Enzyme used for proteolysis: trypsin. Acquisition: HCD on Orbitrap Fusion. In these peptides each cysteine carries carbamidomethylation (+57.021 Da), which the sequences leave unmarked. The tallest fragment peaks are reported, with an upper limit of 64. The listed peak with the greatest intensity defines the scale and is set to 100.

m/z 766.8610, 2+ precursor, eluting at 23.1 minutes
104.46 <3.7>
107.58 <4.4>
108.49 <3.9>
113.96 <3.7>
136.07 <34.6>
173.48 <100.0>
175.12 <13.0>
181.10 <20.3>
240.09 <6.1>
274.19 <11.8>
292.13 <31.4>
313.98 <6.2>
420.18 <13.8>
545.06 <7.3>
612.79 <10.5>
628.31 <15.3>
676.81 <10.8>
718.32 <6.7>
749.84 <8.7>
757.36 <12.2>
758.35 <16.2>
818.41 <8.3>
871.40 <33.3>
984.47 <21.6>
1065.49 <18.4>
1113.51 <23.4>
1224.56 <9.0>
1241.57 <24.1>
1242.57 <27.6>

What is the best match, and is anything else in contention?
YQQELNESQTHR
Match confidence: high, 99%

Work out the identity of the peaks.
ion	m/z
immonium Y	136.07
y1	175.12
b2	292.13
b3	420.18
y10-NH3^2	612.79
y5	628.31
y11-NH3^2	676.81
y6	757.36
p-NH3^2	758.35
y7	871.40
y8	984.47
y9	1113.51
y10-NH3	1224.56
y10	1241.57
y10 isotope	1242.57

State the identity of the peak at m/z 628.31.
For m/z 628.31, the assignment is y5: the last 5 residues (SQTHR), charge 1+.

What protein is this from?
Desmoplakin-like isoform X1 (ROHU_014574, A0A498NST9), residues 997 to 1008 (shared; other genes: 1).

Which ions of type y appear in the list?
y1, y5, y6, y7, y8, y9 and y10.

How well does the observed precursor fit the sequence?
Calculated m/z: 766.8580; error: +3.9 ppm.